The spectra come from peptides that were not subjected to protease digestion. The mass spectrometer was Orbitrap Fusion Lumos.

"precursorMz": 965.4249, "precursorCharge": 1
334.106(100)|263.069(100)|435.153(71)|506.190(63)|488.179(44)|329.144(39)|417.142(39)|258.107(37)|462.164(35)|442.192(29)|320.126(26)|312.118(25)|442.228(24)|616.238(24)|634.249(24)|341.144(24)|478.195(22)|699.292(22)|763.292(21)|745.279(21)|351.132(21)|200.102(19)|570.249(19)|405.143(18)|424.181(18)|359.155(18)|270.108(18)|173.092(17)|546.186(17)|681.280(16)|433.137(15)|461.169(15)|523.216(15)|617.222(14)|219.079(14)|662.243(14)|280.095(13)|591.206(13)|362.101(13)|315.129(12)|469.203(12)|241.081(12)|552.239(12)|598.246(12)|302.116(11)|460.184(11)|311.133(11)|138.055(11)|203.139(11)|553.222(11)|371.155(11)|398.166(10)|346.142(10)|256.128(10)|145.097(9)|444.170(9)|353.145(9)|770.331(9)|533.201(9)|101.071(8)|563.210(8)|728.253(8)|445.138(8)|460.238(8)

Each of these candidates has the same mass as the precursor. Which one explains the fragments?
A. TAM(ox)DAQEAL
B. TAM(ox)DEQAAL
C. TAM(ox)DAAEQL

Answer: A, TAM(ox)DAQEAL.

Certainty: secure, 99%
Annotated peaks: 334.106 internal AM(ox)D; 435.153 b4; 506.190 b5; 488.179 b5-H2O; 329.144 internal AQE; 417.142 b4-H2O; 462.164 internal M(ox)DAQ; 442.192 b5-CH4SO; 320.126 b3; 442.228 y4-H2O; 616.238 b6-H2O; 634.249 b6; 478.195 a5; 699.292 b7-CH4SO; 763.292 b7; 745.279 b7-H2O; 570.249 b6-CH4SO; 405.143 internal AM(ox)DA; 173.092 b2; 617.222 b6-NH3; 315.129 internal DAQ; 311.133 internal AQE-H2O; 203.139 y2; 371.155 b4-CH4SO; 256.128 b3-CH4SO; 145.097 a2; 444.170 internal DAQE; 770.331 b8-CH4SO; 101.071 imm Q; 460.238 y4